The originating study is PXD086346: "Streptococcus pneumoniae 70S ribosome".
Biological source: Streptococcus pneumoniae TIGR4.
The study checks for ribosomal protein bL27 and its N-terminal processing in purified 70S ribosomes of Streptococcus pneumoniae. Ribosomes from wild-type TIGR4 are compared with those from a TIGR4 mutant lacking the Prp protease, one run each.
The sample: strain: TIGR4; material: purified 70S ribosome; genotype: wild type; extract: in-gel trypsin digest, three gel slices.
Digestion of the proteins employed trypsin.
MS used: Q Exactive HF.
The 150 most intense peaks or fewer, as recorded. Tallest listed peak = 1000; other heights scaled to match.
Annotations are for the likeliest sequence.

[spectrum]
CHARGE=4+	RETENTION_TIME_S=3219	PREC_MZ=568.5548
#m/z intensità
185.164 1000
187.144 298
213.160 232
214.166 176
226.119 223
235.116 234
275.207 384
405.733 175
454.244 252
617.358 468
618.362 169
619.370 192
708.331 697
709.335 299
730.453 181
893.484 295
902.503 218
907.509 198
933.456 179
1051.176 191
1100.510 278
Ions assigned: 275.207 -> y2, 617.358 -> y6, 730.453 -> y7, 902.503 -> y9, 213.160 -> b2, 185.164 -> a2, 618.362 -> y6 iso1
Proposed sequence: IVAGTGTIDRDGNVGDIGGIDKK (prob. 60%)
Observed mass: 2270.190 Da